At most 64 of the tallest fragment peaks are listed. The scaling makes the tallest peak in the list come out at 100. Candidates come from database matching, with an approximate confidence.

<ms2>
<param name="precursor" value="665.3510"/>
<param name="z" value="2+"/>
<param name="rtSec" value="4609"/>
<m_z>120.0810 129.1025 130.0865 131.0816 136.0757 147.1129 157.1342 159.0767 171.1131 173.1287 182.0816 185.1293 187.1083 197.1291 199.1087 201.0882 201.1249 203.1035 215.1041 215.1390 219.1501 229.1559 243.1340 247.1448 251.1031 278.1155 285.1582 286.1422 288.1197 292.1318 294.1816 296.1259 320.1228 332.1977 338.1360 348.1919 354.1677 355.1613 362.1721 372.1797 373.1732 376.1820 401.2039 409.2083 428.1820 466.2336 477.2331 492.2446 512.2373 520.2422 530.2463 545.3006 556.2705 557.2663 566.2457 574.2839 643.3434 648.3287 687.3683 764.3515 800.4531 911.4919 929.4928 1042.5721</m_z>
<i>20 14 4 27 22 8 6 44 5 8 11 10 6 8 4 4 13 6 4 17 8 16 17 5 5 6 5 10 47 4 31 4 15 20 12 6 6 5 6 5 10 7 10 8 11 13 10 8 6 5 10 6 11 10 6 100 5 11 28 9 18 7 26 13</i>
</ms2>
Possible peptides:
1. SAEIELLPTNDK (high)
Formula: C57H96N14O22 | Theoretical neutral mass: 1328.6824 Da | Precursor mass error: +3.8 ppm | Matched intensity: 55% | Specificity: one end was not made by the enzyme | Order taken from the database: S1-A2, N10-D11
Ions assigned:
y1-H2O: 129.1025
y1-NH3: 130.0865
a2: 131.0816
y1: 147.1129
b2: 159.0767
internal-PT-CO: 171.1131
internal-PT: 199.1087
internal-AE: 201.0882
internal-EI-CO: 215.1390
internal-EI: 243.1340
b3: 288.1197
internal-EIE-H2O: 354.1677
internal-EIE: 372.1797
y3: 376.1820
b4: 401.2039
y4: 477.2331
b5-H2O: 512.2373
b5: 530.2463
y5-H2O: 556.2705
y5: 574.2839
y6: 687.3683
y7: 800.4531
y8-H2O: 911.4919
y8: 929.4928
y9: 1042.5721

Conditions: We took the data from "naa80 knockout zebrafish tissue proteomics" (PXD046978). The specimen is from Danio rerio. Experimental condition: material: gut; genotype: wild type. The digestion used trypsin. Acquisition details: instrument Orbitrap Exploris 480, fragmentation HCD.